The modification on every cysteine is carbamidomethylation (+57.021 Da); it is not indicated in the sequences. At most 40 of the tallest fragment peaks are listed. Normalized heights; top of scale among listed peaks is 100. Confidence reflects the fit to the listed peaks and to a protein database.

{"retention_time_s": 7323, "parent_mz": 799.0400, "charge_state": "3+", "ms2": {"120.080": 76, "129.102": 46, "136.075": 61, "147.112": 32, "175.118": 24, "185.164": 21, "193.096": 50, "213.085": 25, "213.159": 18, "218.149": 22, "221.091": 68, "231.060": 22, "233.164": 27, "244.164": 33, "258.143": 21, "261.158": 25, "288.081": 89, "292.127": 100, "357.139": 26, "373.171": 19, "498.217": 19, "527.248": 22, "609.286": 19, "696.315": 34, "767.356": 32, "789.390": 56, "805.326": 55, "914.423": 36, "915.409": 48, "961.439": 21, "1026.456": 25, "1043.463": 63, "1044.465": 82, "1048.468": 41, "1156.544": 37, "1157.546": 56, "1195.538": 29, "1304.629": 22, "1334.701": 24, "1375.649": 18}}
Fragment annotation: 120.080 is imm. F | 129.102 is y1-H2O | 136.075 is imm. Y | 147.112 is y1 | 218.149 is y2 | 292.127 is int GYA | 609.286 is y5 | 696.315 is y6 | 767.356 is y7 | 914.423 is y8 | 1043.463 is y9 | 1044.465 is y9 iso1 | 1156.544 is y10
Suggested sequence: [+43.0058]-NQN[+0.9840]GKSKGYAFIEFASFEDAK
Estimated confidence: moderate, 75%
Not ruled out: [+43.0058]-NQ[+0.9840]NGKSKGYAFIEFASFEDAK (very weak, 10%); [+43.0058]-N[+0.9840]QNGKSKGYAFIEFASFEDAK (very weak, 5%)
The fragments leave the site open.
Protein's organism: Homo sapiens
Measured neutral mass: 2394.098 Da

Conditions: Source organism: Homo sapiens. The technique used to fragment the peptides was HCD.